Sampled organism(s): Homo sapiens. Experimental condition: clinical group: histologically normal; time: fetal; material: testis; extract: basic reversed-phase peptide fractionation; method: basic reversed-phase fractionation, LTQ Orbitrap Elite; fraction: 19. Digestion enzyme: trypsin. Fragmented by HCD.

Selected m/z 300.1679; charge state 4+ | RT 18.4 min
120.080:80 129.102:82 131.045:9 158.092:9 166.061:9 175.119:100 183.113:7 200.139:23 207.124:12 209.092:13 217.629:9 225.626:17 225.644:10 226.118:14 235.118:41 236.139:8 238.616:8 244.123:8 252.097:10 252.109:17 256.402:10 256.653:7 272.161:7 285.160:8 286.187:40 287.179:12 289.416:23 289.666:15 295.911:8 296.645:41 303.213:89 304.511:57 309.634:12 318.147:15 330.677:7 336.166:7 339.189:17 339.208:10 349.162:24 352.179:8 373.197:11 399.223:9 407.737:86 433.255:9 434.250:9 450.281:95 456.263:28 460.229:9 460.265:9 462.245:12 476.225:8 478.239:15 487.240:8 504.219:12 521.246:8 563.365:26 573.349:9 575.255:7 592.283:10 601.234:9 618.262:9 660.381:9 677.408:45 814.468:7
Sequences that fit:
  (+43.01)-DKPHNIFKR, almost certain
Chemical formula: C53H84N18O14
Neutral mass: 1196.642 Da
Residues whose order the peaks leave open: D1-K2
Explained peaks: 120.080: imm. F, 131.045: a1+, 158.092: y1-NH3+, 175.119: y1+, 207.124: internal PH-CO, 225.644: y3++, 235.118: internal PH, 252.109: internal HN, 272.161: y6+++, 286.187: y2-NH3+, 295.911: p-NH3++++, 303.213: y2+, 304.511: y7+++, 309.634: b5-NH3++, 318.147: b5++, 339.208: y5++, 349.162: internal PHN, 399.223: y6-NH3++, 407.737: y6++, 433.255: y3-NH3+, 450.281: y3+, 456.263: y7++, 462.245: internal PHNI, 504.219: b4-NH3+, 521.246: b4+, 563.365: y4+, 618.262: b5-NH3+, 660.381: y5-NH3+, 677.408: y5+, 814.468: y6+